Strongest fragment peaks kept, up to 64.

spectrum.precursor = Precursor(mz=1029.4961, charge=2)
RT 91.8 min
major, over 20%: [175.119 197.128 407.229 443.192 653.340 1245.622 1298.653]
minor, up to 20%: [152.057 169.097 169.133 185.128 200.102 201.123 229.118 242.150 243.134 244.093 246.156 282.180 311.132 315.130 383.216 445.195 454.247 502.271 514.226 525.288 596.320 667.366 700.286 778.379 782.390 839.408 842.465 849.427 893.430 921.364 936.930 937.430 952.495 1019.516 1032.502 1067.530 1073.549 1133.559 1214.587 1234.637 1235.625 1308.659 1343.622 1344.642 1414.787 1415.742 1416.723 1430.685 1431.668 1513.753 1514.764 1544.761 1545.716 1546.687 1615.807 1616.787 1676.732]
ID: DQAQAEGIPEAVAFEQAQR (0.99)
Modified residues: none
Chemical formula: C87H136N26O32
Calculated monoisotopic mass: 2056.9814 Da
Share of listed intensity explained: 34%
Organism: Ruegeria pomeroyi
Residues the ladder does not order: D1-Q2, P9-E10, A11-V12, F14-E15, Q16-Q18
Fragment ions:
- y1, 175.119
- internal AVA, 242.150
- b2, 244.093
- b3, 315.130
- b4, 443.192
- y4, 502.271
- b5, 514.226
- b7, 700.286
- y6, 778.379
- y7, 849.427
- y9, 1019.516
- y11, 1245.622
- y13, 1415.742
- y14, 1544.761
- y15, 1615.807
Probable co-eluting peptide: IAPVMDSEFDLGDAAAAHAR/2 at m/z 1028.99, with b2 185.128, y2 246.156, b3 282.180, y3 383.216, y5 525.288, y7 667.366, y8 782.390, y9 839.408, y10 952.495, y11 1067.530, y12 1214.587, y16 1676.732

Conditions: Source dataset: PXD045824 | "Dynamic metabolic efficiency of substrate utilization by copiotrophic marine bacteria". The study covers Alteromonas macleodii and Ruegeria pomeroyi DSS-3. Sample details: strain: DSS-3; material: cells; medium: glucose + acetate. The protease here was trypsin. Tandem mass spectra were obtained on Orbitrap Fusion.